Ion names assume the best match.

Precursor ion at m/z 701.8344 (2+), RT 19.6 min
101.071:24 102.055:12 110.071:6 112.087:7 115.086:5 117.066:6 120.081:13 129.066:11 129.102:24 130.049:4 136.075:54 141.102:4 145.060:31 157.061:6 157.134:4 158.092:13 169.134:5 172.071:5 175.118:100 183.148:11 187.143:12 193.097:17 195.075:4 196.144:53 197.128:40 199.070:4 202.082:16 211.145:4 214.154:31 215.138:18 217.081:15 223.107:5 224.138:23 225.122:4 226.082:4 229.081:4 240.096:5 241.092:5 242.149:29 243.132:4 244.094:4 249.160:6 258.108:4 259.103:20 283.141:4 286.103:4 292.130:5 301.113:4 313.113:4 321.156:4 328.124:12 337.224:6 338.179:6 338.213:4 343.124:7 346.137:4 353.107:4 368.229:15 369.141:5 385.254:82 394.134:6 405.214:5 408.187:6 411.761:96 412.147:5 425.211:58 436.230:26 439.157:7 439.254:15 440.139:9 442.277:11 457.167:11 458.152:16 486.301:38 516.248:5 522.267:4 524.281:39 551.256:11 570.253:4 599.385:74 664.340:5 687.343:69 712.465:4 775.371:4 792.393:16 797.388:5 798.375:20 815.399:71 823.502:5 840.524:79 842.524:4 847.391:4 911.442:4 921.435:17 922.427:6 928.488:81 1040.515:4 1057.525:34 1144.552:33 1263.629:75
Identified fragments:
* 175.118 = y1
* 338.179 = y2
* 425.211 = y3
* 524.281 = y4
* 687.343 = y5
* 815.399 = y6
* 928.488 = y7
* 1057.525 = y8
* 1144.552 = y9
* 145.060 = b2
* 259.103 = b3
* 346.137 = b4
* 158.092 = y1-NH3
* 321.156 = y2-NH3
* 408.187 = y3-NH3
* 797.388 = y6-H2O
* 798.375 = y6-NH3
* 241.092 = b3-H2O
* 328.124 = b4-H2O
* 457.167 = b5-H2O
* 458.152 = b5-NH3
* 570.253 = b6-H2O
* 117.066 = a2
* 405.214 = LQY internal
* 101.071 = imm(Q)
* 102.055 = imm(E)
* 112.087 = imm(R-NH3)
* 136.075 = imm(Y)
Leading candidate: SGNSELQYVSYR (0.99)
Monoisotopic mass: 1401.6525 Da | Precursor mass error: +1.3 ppm | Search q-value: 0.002

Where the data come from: Enzyme used for proteolysis: trypsin. Fragmentation technique: HCD.